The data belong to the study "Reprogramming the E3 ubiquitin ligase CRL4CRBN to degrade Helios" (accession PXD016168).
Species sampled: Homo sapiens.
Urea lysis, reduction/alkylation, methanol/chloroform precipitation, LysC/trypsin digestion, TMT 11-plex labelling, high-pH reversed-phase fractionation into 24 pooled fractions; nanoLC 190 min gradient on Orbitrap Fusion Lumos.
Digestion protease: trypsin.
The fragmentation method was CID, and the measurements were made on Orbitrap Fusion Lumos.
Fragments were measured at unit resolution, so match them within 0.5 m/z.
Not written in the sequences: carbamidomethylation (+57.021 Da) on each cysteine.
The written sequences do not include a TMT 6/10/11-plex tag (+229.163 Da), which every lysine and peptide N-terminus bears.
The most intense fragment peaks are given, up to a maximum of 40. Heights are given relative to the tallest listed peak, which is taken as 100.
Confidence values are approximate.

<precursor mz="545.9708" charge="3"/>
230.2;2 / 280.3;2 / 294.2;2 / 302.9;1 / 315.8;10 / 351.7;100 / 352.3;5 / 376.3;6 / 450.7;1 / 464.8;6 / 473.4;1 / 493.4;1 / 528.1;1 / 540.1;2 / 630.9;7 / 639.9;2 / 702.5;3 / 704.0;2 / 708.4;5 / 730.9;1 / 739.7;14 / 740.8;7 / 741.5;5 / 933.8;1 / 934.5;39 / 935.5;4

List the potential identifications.
KDPEGCDK (0.99)

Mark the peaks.
* 376.3 = y1 +K
* 708.4 = y4 +GCD
* 934.5 = y6 +PE
* 702.5 = b2 +KD
* 351.7 = b2++
* 464.8 = b4++ +PE
* 630.9 = b7++ +GCD
* 540.1 = parent-H2O+++
* 935.5 = y6 13C

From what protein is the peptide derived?
Nuclear factor NF-kappa-B p105 subunit (NFKB1, P19838), residues 441 to 448.